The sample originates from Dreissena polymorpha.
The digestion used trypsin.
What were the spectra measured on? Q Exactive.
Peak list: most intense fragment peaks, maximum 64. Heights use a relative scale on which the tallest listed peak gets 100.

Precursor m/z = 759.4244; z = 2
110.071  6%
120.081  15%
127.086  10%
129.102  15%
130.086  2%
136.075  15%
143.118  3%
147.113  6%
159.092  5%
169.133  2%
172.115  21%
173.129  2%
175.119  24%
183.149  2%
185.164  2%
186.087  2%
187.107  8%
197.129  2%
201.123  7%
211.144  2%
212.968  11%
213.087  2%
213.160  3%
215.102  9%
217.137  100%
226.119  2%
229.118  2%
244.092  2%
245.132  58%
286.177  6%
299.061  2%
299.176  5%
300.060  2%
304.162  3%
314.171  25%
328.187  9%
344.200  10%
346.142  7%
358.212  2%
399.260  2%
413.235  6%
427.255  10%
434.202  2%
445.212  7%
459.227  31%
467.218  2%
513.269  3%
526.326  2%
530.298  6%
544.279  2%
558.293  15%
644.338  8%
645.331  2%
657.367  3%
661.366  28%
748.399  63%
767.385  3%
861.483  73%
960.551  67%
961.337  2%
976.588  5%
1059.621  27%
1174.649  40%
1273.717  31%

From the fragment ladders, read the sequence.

Precursor m/z 759.4244 at 2+ works out to 1516.834 Da neutral mass.

y fragments, read from the C-terminus, starting with one water and one proton (19.018):
y1 175.119: +156.101 = R
y2 304.162: +129.043 = E
y? 661.366: +357.204 = an unread stretch
y? 748.399: +87.033 = S
y? 861.483: +113.084 = L/I
y? 960.551: +99.068 = V
y? 1059.621: +99.070 = V
y? 1174.649: +115.028 = D
y? 1273.717: +99.068 = V
From the final y ion to the full peptide (MH+): 244.12 = a gap, perhaps F + P, or L/I + M

Stepping through the b ions from the N-terminus, beginning from a proton (1.007):
b2 245.132: +244.125 = a gap, perhaps F + P, or L/I + M
b3 344.200: +99.068 = V
b4 459.227: +115.027 = D
b5 558.293: +99.066 = V
b6 657.367: +99.074 = V

So far the sequence reads [244.125]VDVVLS[357.204]ER, with masses in place of the unread parts. Read L as L or I.

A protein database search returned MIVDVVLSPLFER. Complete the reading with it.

MI weighs 244.125, for the gap of 244.125.
PLF weighs 357.205, for the gap of 357.204.
The whole peptide comes to 1516.832 Da, against 1516.834 measured.

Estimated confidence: confident
Fragment annotation: y1 (175.12); y2 (304.16); y5 (661.37); y6 (748.40); y7 (861.48); y8 (960.55); y9 (1059.62); y10 (1174.65); y11 (1273.72); b2 (245.13); b3 (344.20); b4 (459.23); b5 (558.29); b6 (657.37); y3-NH3 (434.20); y5-NH3 (644.34); a2 (217.14); a5 (530.30); LS-CO internal (173.13); PL-CO internal (183.15); IV-CO internal (185.16); VD-CO internal (187.11); LS internal (201.12); PL internal (211.14); IV internal (213.16); VD internal (215.10); VDV internal (314.17); IVD internal (328.19); PLF internal (358.21); VVLS internal (399.26); IVDV internal (427.26); imm(F) (120.08)